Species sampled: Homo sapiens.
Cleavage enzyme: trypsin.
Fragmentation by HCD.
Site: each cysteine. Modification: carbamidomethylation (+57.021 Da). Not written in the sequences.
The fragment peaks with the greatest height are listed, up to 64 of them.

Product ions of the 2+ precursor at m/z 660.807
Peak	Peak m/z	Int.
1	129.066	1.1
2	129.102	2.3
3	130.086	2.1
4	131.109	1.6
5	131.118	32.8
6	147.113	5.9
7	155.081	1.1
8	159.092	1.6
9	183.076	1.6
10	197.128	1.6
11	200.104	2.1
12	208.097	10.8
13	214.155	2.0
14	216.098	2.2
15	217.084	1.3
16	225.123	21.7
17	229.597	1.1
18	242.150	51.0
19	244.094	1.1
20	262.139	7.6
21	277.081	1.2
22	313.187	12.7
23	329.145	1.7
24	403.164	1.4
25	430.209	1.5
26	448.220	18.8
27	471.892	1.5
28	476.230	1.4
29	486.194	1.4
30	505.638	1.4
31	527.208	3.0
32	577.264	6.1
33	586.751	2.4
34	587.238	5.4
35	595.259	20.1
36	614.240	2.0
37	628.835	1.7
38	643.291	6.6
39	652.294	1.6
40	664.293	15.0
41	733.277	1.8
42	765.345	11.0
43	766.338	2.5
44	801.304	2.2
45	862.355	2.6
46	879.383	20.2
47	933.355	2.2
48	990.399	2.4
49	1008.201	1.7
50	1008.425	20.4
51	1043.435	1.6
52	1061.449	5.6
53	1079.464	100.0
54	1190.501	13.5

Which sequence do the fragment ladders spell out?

The neutral mass is 1319.599 Da for the 2+ precursor at m/z 660.807.

Reading the y ions from the C-terminus, with water plus a proton (19.018) as the start:
y1 147.113: +128.095 = K
y2 262.139: +115.026 = D
y3 448.220: +186.081 = W
y4 577.264: +129.044 = E
y5 664.293: +87.029 = S
y6 765.345: +101.052 = T
y7 879.383: +114.038 = N
y8 1008.425: +129.042 = E
y9 1079.464: +71.039 = A
What remains between the final y ion and the whole peptide (MH+)? 241.14 = tentatively L/I + Q, order unknown

b ladder as read from the N-terminus, with a proton (1.007) as the base:
b2 242.150: +241.143 = tentatively L/I + Q, order unknown
b3 313.187: +71.037 = A

Combined: (241.143 Da)AENTSEWDK. These steps give only the mass of each gap.

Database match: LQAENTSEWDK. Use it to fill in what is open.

241.143: LQ, 241.143 by calculation
The whole peptide comes to 1319.599 Da, against 1319.599 measured.

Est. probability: 99%
Interpreted peaks: 147.11 y(1); 262.14 y(2); 448.22 y(3); 577.26 y(4); 664.29 y(5); 765.35 y(6); 879.38 y(7); 1008.43 y(8); 1079.46 y(9); 242.15 b(2); 313.19 b(3); 129.10 y(1)-H2O; 130.09 y(1)-NH3; 430.21 y(3)-H2O; 862.36 y(7)-NH3; 1061.45 y(9)-H2O; 1190.50 y(10)-NH3; 595.26 y(10)-H2O^2; 225.12 b(2)-NH3; 214.16 a(2); 652.29 precursor-NH3^2; 200.10 QA internal; 216.10 NT internal; 217.08 SE internal; 244.09 EN internal; 329.15 QAE internal; 403.16 SEW internal; 159.09 imm W